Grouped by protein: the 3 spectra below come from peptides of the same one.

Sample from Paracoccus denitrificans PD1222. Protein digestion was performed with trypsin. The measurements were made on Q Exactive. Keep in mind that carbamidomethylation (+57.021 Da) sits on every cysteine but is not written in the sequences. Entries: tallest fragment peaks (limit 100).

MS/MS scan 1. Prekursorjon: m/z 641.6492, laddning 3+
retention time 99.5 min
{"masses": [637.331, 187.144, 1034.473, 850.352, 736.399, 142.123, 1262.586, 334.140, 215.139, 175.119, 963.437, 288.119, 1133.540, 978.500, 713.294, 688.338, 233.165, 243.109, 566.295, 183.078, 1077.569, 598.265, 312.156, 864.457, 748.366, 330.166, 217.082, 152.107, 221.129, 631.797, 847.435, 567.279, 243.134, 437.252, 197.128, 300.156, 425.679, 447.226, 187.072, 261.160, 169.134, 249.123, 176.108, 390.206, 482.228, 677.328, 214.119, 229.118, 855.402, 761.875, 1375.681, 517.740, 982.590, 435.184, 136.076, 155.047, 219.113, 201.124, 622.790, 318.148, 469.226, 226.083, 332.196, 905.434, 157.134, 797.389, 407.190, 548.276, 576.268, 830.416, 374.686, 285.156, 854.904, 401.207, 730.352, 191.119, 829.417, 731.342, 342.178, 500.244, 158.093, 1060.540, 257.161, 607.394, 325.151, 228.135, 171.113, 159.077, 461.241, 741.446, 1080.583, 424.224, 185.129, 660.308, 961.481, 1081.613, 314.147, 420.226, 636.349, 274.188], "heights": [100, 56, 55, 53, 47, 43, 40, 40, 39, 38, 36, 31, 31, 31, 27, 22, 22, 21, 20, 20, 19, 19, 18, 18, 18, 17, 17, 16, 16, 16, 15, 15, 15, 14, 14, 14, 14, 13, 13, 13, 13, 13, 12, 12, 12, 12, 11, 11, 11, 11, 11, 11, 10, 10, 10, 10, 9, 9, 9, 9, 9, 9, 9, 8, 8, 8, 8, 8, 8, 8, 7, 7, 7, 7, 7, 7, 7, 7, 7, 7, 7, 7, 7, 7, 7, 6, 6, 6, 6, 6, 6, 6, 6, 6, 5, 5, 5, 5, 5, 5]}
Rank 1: LTDAFIEVALHDEYMR
ID confidence: 0.99
Close rivals: none found
Peak identities: 175.119 (y1), 469.226 (y3), 598.265 (y4), 713.294 (y5), 850.352 (y6), 425.679 (y6^2+), 963.437 (y7), 482.228 (y7^2+), 1034.473 (y8), 517.740 (y8^2+), 1133.540 (y9), 567.279 (y9^2+), 1262.586 (y10), 631.797 (y10^2+), 1375.681 (y11), 688.338 (y11^2+), 761.875 (y12^2+), 797.389 (y13^2+), 854.904 (y14^2+), 905.434 (y15^2+), 215.139 (b2), 330.166 (b3), 401.207 (b4), 548.276 (b5), 158.093 (y1-NH3), 622.790 (y10-H2O^2+), 197.128 (b2-H2O), 312.156 (b3-H2O), 187.144 (a2), 288.119 (internal TDA), 300.156 (internal EVA), 332.196 (internal AFI), 334.140 (internal DAF), 390.206 (internal FIE), 447.226 (internal DAFI), 461.241 (internal AFIE), 136.076 (imm(Y)), 855.402 (y14^2+ isotope)
Further peaks fit a co-eluting peptide: FTSVQNAVVNQVAEYVR (3+, m/z 642.00): 249.123 (b2), 274.188 (y2), 437.252 (y3), 566.295 (y4), 637.331 (y5), 677.328 (b6), 736.399 (y6), 748.366 (b7), 847.435 (b8), 864.457 (y7), 978.500 (y8), 1060.540 (b10), 1077.569 (y9)

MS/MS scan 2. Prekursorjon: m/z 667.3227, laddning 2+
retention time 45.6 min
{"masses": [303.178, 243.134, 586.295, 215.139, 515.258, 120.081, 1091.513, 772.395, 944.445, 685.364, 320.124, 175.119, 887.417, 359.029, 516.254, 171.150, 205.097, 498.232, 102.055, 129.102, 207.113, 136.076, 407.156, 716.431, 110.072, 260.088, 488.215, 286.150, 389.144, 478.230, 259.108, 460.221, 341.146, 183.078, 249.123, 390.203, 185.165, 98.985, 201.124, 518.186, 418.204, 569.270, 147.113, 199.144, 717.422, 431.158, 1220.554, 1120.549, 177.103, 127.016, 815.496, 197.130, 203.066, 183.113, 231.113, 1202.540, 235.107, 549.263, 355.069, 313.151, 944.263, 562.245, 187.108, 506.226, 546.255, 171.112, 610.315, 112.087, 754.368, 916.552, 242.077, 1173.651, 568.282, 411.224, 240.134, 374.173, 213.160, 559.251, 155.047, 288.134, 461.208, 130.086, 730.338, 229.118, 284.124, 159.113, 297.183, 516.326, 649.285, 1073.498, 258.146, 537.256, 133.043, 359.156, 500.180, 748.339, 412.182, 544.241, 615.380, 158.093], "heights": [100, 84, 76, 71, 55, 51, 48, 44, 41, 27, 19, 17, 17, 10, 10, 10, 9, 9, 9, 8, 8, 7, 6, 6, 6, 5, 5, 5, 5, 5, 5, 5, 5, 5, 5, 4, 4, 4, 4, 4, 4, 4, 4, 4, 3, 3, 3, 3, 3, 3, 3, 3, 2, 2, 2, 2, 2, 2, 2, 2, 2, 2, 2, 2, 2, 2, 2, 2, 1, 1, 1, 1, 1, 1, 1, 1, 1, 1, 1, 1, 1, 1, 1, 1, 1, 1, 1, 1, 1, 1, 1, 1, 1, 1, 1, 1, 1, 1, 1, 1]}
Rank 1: LEFGDSVAPDQR
ID confidence: 0.99
Close rivals: none found
Peak identities: 175.119 (y1), 303.178 (y2), 418.204 (y3), 515.258 (y4), 586.295 (y5), 685.364 (y6), 772.395 (y7), 887.417 (y8), 944.445 (y9), 1091.513 (y10), 546.255 (y10^2+), 1220.554 (y11), 243.134 (b2), 390.203 (b3), 649.285 (b6), 158.093 (y1-NH3), 286.150 (y2-NH3), 498.232 (y4-NH3), 568.282 (y5-H2O), 569.270 (y5-NH3), 1073.498 (y10-H2O), 537.256 (y10-H2O^2+), 1202.540 (y11-H2O), 544.241 (b5-H2O), 730.338 (b7-H2O), 215.139 (a2), 159.113 (internal SV-CO), 171.112 (internal VA), 177.103 (internal FG-CO), 187.108 (internal SV), 203.066 (internal DS), 205.097 (internal FG), 240.134 (internal SVA-H2O), 242.077 (internal GDS-H2O), 258.146 (internal SVA), 260.088 (internal GDS), 284.124 (internal APD), 320.124 (internal FGD), 341.146 (internal PDQ), 359.156 (internal GDSV), 407.156 (internal FGDS), 412.182 (internal APDQ), 102.055 (imm(E)), 112.087 (imm(R-NH3)), 120.081 (imm(F))

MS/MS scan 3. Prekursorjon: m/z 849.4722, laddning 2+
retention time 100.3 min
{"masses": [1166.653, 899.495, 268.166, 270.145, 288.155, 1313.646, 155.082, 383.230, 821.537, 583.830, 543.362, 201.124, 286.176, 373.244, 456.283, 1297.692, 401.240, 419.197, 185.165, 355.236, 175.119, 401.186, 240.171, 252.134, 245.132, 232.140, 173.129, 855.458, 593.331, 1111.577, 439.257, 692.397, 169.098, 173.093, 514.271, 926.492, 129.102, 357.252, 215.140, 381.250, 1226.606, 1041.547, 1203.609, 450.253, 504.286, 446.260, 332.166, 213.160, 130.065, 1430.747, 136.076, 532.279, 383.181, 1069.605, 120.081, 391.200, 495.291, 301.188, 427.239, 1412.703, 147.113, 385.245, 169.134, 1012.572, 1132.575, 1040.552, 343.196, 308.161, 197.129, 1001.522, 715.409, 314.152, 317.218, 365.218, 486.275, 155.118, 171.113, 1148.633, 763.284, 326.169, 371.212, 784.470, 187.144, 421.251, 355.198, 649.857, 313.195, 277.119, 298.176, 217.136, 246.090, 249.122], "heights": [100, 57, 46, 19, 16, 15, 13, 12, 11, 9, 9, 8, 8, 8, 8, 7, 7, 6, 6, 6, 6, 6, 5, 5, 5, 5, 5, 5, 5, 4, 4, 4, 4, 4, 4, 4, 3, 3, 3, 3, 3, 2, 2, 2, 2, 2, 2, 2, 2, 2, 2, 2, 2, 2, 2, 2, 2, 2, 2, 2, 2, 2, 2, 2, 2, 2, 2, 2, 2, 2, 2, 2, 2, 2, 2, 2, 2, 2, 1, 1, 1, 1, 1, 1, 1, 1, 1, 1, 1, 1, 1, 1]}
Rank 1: LSSLMPGIPSGDIAALR
ID confidence: 0.90
Close rivals: none found
Peak identities: 175.119 (y1), 543.362 (y5), 715.409 (y7), 899.495 (y9), 450.253 (y9^2+), 1012.572 (y10), 1069.605 (y11), 1166.653 (y12), 583.830 (y12^2+), 1297.692 (y13), 201.124 (b2), 288.155 (b3), 401.240 (b4), 532.279 (b5), 1040.552 (b11), 1148.633 (y12-H2O), 270.145 (b3-H2O), 383.230 (b4-H2O), 514.271 (b5-H2O), 173.129 (a2), 373.244 (a4), 504.286 (a5), 155.082 (internal PG), 171.113 (internal GI), 217.136 (internal LM-CO), 245.132 (internal LM), 268.166 (internal PGI), 298.176 (internal IPS), 314.152 (internal SLM-H2O), 332.166 (internal SLM), 355.198 (internal GIPS), 365.218 (internal PGIP), 419.197 (internal SSLM)
Further peaks fit a co-eluting peptide: ATLVSDANAYVFEVAK (2+, m/z 849.44): 147.113 (y1), 173.093 (b2), 286.176 (b3), 317.218 (y3), 385.245 (b4), 446.260 (y4), 593.331 (y5), 692.397 (y6), 855.458 (y7), 1111.577 (y10), 1226.606 (y11), 1313.646 (y12), 1412.703 (y13)

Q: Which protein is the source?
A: DUF2927 domain-containing protein (Pden_2950, A1B690).

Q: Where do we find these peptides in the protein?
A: LTDAFIEVALHDEYMR (115-130), LEFGDSVAPDQR (155-166), LSSLMPGIPSGDIAALR (214-230).

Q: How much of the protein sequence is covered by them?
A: 45 of 343 amino acid residues (13%).